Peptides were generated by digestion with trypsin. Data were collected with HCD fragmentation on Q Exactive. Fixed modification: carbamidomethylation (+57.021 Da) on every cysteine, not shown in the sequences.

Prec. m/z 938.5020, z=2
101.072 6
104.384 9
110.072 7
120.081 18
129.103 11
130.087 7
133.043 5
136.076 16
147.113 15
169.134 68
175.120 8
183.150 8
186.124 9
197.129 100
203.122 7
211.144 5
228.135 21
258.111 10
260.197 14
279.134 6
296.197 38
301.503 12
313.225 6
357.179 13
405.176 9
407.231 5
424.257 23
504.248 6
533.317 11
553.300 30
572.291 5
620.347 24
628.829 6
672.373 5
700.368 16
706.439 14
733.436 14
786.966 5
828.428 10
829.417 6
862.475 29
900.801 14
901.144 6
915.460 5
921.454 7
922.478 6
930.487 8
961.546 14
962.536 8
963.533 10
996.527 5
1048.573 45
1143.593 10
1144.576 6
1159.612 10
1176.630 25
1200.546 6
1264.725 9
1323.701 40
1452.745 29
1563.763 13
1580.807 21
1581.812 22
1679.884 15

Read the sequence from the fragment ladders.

Neutral precursor mass: 1874.989 Da, from m/z 938.5020 at charge 2+.

y-ion ladder, read starting at the C-terminus, from H2O plus a proton (19.018):
y1 147.113: +128.095 = K
y2 260.197: +113.084 = L/I
y4 533.317: +273.120 = a gap (could be C(+57.02) + L/I, or S + W, in either order)
y5 620.347: +87.030 = S
y6 733.436: +113.089 = L/I
y7 862.475: +129.039 = E
y8 961.546: +99.071 = V
y9 1048.573: +87.027 = S
y10 1176.630: +128.057 = Q
y11 1323.701: +147.071 = F
y12 1452.745: +129.044 = E
y13 1580.807: +128.062 = Q
y14 1679.884: +99.077 = V
The whole peptide (MH+) lies 196.11 above the last y ion, matching a gap (could be P + V, in either order)

Here is the b series, read from the N-terminus and starting from a proton (1.007):
b2 197.129: +196.122 = a gap (could be P + V, in either order)
b3 296.197: +99.068 = V
b4 424.257: +128.060 = Q
b5 553.300: +129.043 = E
b6 700.368: +147.068 = F
b7 828.428: +128.060 = Q
b8 915.460: +87.032 = S

From these steps alone: <gap 196.122>VQEFQSVELS<gap 273.120>LK. Each L may be isoleucine.

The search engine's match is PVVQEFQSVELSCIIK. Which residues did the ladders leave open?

PV accounts for the 196.122 gap (calc. 196.121).
C(cam)I accounts for the 273.120 gap (calc. 273.115).
Peptide mass: 1874.981 Da (calculated).

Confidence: 99%
Labelled peaks: 101.072 is imm(Q); 120.081 is imm(F); 129.103 is y1-H2O; 130.087 is y1-NH3; 133.043 is imm(C(cam)); 147.113 is y1; 169.134 is a2; 197.129 is b2; 228.135 is int. VQ; 258.111 is int. QE; 260.197 is y2; 296.197 is b3; 357.179 is int. VQE; 405.176 is int. QEF; 407.231 is b4-NH3; 424.257 is b4; 504.248 is int. VQEF; 533.317 is y4; 553.300 is b5; 620.347 is y5; 672.373 is a6; 700.368 is b6; 733.436 is y6; 828.428 is b7; 862.475 is y7; 915.460 is b8; 961.546 is y8; 996.527 is b9-H2O; 1048.573 is y9; 1159.612 is y10-NH3; 1176.630 is y10; 1323.701 is y11; 1452.745 is y12; 1563.763 is y13-NH3; 1580.807 is y13; 1581.812 is y13 isotope; 1679.884 is y14